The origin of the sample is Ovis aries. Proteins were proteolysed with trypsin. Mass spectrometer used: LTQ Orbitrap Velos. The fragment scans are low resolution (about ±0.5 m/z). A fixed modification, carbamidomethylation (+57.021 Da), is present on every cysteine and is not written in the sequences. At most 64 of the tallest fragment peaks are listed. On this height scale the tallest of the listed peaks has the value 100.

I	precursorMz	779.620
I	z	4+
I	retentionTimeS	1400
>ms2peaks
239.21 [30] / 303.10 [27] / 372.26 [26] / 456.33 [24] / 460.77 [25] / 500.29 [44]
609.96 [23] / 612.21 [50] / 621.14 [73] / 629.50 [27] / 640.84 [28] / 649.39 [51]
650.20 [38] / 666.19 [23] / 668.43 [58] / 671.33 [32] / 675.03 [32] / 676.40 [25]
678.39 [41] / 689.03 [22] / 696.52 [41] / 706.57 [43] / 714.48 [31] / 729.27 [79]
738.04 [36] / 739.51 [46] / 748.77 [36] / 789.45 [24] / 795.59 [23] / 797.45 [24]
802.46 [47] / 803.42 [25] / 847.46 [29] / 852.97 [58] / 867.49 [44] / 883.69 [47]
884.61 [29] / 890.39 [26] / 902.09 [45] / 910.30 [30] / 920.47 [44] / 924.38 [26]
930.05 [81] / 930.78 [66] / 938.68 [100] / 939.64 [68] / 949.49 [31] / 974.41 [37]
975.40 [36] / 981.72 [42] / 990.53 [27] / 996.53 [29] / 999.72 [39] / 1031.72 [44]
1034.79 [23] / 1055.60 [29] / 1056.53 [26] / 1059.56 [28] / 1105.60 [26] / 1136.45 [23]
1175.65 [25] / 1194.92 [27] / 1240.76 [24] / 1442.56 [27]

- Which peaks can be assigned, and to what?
  500.29 y(5)
920.47 y(8)
460.77 y(8)^2
738.04 y(13)^2
802.46 y(14)^2
852.97 y(15)^2
910.30 y(16)^2
974.41 y(18)^2
1059.56 y(20)^2
303.10 b(3)
668.43 b(7)
739.51 b(8)
883.69 b(10)
1055.60 b(12)
1240.76 b(14)
621.14 b(14)^2
649.39 b(15)^2
706.57 b(16)^2
372.26 a(4)
938.68 y(17)^2 or y(28)^3
884.61 b(10)+i

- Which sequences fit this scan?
  KSSPPGNAGSDGNAGNTEEQPSLYEKAPQGK
How sure: high